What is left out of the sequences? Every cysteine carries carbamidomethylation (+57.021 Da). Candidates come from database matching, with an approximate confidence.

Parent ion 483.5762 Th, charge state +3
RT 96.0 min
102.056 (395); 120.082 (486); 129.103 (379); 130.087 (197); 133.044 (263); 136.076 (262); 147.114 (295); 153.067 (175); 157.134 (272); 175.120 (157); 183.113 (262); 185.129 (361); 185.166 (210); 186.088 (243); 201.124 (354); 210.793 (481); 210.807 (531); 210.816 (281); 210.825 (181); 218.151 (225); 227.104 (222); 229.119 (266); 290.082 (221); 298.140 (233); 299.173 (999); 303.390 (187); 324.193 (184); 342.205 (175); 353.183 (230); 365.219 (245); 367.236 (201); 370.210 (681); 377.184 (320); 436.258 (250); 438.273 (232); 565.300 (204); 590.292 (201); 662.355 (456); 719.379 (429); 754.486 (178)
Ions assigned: 102.056 a1, 120.082 immonium F, 129.103 y1-H2O, 130.087 y1-NH3, 133.044 immonium C(cam), 147.114 y1, 183.113 y3^2, 201.124 a2, 218.151 y2, 229.119 b2, 298.140 internal-PEA, 324.193 b3-H2O, 342.205 b3, 365.219 y3, 436.258 y4, 565.300 y5, 662.355 y6, 719.379 y7
Candidate sequences:
* EVLVCEGPEAFAK - 99%
Modified residues: only the fixed ones
Chemical formula: C64H101N15O21S
Error: +3.5 ppm
Matched intensity: 44%
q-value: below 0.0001
From protein: Pyruvate carboxylase (Pcb, Q0E9E2)
Organism: Drosophila melanogaster
Neutral mass: 1447.707 Da
Residues whose order the peaks leave open: E1-V2, V4-E6

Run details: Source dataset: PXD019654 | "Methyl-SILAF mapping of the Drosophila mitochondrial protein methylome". Material from Drosophila melanogaster was analysed. Proteins were proteolysed with trypsin. Fragmentation mode: HCD.